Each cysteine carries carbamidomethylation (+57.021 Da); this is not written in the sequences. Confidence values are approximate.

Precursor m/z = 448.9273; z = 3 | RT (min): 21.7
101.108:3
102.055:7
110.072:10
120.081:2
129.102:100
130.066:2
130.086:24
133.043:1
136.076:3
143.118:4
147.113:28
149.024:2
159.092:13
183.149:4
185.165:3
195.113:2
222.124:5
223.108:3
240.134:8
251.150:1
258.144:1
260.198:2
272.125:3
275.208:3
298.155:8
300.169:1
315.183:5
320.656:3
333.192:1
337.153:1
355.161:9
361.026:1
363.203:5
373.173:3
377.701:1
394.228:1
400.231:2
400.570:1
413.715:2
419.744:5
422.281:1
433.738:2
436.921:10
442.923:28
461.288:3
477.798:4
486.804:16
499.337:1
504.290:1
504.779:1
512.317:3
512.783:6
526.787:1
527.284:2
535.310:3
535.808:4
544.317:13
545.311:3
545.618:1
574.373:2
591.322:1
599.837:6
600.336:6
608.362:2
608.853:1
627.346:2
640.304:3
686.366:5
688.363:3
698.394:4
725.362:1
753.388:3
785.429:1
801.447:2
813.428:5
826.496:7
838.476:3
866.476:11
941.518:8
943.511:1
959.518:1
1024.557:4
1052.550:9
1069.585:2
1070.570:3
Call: EKDERILWKK, probability 0.99
Precursor mass error: +2.9 ppm | Bond coverage: 8 of 9 | Neutral mass: 1343.760 Da
Annotated peaks:
129.10,y1-H2O+
442.92,prec-H2O+++
147.11,y1+
130.09,y1-NH3+
486.80,y7++
544.32,y8++
159.09,Imm-W
866.48,b7-H2O+
355.16,b3-H2O+
1052.55,b8-H2O+
240.13,b2-H2O+
102.06,a1+
600.34,b9++ isotope
599.84,b9++
315.18,internal WK
535.81,y8-NH3++
477.80,y7-H2O++
461.29,y3+
753.39,b6-H2O+
275.21,y2+
320.66,b5-H2O++
535.31,y8-H2O++
373.17,b3+
512.32,internal ERIL
640.30,b5-H2O+
1070.57,b8+
101.11,Imm-K
574.37,y4+
433.74,b7-H2O++
608.36,y9++
422.28,y6++
591.32,b9-NH3++
258.14,b2+
300.17,internal LW

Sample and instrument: Organism(s): Homo sapiens. Experimental condition: strain: U2OS; treatment: untreated; time: 0 h; extract: His10-SUMO-2 conjugate purification (denaturing). Digested with trypsin. Tandem mass spectra were obtained by HCD.